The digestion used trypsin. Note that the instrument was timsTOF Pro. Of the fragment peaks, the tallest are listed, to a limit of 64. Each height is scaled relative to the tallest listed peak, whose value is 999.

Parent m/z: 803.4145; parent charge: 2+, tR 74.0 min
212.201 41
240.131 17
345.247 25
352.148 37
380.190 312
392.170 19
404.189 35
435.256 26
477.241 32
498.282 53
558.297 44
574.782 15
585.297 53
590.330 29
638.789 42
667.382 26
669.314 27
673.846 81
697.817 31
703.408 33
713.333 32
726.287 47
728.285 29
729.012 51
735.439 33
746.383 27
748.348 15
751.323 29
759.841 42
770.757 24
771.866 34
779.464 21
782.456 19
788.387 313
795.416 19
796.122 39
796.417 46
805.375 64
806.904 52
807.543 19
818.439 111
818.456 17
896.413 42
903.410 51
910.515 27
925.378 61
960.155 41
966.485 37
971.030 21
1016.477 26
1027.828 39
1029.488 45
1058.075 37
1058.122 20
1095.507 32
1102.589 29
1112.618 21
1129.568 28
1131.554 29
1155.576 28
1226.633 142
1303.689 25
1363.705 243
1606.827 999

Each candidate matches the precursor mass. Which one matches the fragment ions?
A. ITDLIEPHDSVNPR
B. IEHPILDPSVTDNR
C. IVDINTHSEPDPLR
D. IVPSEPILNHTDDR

B fits best.

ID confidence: very high
Peak labels:
y7 788.387
b3 380.190
y12 1363.705
y11 1226.633
b7 818.439
y12-NH3(2+) 673.846
y8 903.410
y3 404.189
b6 703.408
b4 477.241
b5 590.330
y10 1129.568